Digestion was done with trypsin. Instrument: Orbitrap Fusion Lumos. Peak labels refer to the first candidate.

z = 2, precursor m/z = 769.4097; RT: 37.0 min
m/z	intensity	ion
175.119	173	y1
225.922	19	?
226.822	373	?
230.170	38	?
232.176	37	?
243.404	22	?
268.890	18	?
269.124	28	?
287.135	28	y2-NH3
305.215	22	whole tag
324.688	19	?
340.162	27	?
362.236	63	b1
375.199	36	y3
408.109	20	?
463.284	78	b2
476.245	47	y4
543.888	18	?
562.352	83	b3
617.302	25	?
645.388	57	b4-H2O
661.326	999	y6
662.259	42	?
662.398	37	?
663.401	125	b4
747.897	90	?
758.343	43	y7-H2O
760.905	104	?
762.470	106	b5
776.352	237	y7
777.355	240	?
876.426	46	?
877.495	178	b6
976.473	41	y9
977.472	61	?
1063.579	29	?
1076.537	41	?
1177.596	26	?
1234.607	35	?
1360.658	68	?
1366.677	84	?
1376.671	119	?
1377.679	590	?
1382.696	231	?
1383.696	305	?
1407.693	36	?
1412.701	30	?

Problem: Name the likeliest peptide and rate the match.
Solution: (+304.21)-GTVTVN(+0.98)GQTAER
Match confidence: almost certain, 99%
Alternatives: none

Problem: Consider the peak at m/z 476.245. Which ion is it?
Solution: The annotation at m/z 476.245 is y4, which stands for the last 4 residues (TAER), charge 1+.

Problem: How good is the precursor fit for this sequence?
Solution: Error -1.3 ppm vs. calculated m/z 769.4107.

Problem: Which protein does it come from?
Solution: Putative pirin-related protein (Bd0309, Q6MQZ2), residues 201 to 212.

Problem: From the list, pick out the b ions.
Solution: b1, b2, b3, b4, b5 and b6.